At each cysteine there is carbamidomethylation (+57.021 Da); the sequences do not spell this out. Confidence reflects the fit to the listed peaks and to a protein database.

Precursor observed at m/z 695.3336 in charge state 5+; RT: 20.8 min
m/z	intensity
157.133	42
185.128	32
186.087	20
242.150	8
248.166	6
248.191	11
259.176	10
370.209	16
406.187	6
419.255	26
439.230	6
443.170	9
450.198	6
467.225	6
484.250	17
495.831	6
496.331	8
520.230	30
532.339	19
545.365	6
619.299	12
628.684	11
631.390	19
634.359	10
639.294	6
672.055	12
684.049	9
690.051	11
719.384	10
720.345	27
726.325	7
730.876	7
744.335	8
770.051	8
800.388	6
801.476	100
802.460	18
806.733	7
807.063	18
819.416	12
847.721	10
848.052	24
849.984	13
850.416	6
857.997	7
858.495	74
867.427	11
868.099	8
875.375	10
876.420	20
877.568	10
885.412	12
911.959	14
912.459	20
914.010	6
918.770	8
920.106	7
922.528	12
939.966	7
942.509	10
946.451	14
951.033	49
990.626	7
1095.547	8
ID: HGM[+15.9949]TLTSMYQNSNIQIHHYPNGIVTVNCAR (fairly confident)
Backbone bonds with an ion: 10 of 29; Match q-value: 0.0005; Protein match: Transforming growth factor-beta-induced protein ig-h3 (TGFBI, Q15582); Position in protein: 187-216
Fragment matches: 406.187 = y3+, 520.230 = y4+, 619.299 = y5+, 720.345 = y6+, 819.416 = y7+, 939.966 = y16++, 443.170 = b4+, 744.335 = b7+, 875.375 = b8+, 847.721 = b22+++, 885.412 = b23+++, 867.427 = y15-NH3++, 639.294 = b6-H2O+, 726.325 = b7-H2O+, 848.052 = b22+++ isotope

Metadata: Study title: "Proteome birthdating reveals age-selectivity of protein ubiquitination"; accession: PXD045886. Species sampled: Homo sapiens. Sample details: treatment: vehicle (DMSO). Digestion was done with trypsin. Spectra from Orbitrap Fusion Lumos, fragmentation method HCD.